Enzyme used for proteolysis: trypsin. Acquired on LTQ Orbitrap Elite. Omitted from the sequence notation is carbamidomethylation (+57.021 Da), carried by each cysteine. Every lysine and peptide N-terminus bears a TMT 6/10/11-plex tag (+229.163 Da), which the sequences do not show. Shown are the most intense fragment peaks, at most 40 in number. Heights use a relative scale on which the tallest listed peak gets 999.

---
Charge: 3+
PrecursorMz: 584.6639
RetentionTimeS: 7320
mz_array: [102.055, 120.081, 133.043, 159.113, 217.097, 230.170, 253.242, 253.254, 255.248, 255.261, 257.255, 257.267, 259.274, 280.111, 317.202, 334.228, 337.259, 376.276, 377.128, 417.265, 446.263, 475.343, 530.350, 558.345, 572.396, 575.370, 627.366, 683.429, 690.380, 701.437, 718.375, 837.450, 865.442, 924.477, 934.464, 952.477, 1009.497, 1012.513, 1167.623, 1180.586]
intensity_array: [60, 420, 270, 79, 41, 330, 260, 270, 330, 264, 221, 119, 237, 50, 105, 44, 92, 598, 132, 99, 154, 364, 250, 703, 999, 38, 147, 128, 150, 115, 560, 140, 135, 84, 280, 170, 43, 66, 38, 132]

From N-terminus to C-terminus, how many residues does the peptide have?
11 residues long.

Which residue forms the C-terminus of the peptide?
Lysine, symbol K.

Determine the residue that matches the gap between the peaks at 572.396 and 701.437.
The distance between the peaks is 129.041, which fits the residue mass of glutamate (E), 129.043.

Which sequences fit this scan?
SQICFSVEPVK
Match confidence: 0.99

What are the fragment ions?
[(102.055, "E immonium"), (120.081, "F immonium"), (133.043, "C(cam) immonium"), (230.170, "whole tag"), (317.202, "b1"), (376.276, "y1"), (417.265, "a2"), (475.343, "y2"), (530.350, "a3"), (558.345, "b3"), (572.396, "y3"), (683.429, "y4-H2O"), (690.380, "a4"), (701.437, "y4"), (718.375, "b4"), (837.450, "a5"), (865.442, "b5"), (924.477, "a6"), (934.464, "b6-H2O"), (952.477, "b6"), (1180.586, "b8")]